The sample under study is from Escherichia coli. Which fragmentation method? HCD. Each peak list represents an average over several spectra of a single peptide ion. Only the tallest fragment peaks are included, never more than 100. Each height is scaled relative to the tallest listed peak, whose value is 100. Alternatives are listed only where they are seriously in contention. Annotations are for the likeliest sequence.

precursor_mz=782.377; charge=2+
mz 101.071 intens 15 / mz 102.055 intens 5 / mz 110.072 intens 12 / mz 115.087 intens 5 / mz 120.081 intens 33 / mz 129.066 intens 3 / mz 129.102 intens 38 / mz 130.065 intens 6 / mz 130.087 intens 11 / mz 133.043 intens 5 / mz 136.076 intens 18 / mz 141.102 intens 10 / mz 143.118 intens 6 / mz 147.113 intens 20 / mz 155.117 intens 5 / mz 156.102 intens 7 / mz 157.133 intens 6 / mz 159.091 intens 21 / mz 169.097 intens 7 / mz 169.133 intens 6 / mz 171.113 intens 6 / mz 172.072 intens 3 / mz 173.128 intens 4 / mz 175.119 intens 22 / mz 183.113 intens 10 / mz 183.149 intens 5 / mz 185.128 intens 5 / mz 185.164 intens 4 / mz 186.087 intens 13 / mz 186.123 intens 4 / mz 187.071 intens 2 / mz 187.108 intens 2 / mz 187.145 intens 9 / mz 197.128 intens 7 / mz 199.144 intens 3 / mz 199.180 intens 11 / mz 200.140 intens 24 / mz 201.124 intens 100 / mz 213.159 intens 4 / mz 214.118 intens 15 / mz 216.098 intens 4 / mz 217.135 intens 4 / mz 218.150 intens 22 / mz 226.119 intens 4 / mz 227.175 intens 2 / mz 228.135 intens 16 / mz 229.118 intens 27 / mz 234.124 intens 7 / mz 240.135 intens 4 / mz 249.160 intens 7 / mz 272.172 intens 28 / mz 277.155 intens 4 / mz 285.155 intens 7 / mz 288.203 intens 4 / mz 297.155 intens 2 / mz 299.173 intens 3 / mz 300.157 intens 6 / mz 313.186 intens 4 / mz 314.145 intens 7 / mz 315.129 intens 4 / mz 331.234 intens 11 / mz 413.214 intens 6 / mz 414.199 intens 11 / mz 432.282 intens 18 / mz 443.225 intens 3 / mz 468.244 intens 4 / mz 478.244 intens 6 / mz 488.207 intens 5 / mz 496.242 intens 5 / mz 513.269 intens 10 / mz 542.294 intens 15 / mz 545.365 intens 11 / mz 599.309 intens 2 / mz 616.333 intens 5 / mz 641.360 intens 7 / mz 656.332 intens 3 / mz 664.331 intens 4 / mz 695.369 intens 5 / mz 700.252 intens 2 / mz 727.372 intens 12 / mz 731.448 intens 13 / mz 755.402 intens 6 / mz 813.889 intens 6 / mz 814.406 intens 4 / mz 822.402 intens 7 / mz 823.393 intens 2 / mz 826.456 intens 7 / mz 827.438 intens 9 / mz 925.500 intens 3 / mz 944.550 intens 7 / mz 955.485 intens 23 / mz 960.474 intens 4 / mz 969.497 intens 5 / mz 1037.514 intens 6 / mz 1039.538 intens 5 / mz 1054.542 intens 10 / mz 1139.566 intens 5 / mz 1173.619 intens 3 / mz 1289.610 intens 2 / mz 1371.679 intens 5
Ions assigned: 101.07 [a1]; 129.10 [y1-H2O]; 130.09 [y1-NH3]; 147.11 [y1]; 159.09 [W immonium]; 200.14 [y2-H2O]; 201.12 [y2-NH3]; 216.10 [a2]; 218.15 [y2]; 331.23 [y3]; 432.28 [y4]; 545.37 [y5]; 731.45 [y6]; 944.55 [y8]; 1173.62 [y10]; 1371.68 [y12-CH4SO]
Best hit: QDM[Oxidation]NDNVWLTLAK, probability 99%
Modifications: oxidation on M3; Elemental formula: C67H106N18O23S; Monoisotopic mass: 1562.7399 Da; Share of listed intensity explained: 34%; Cleavages seen: 8 of 12; Protein match: L-asparaginase 2 (ansB, P00805); Species: Escherichia coli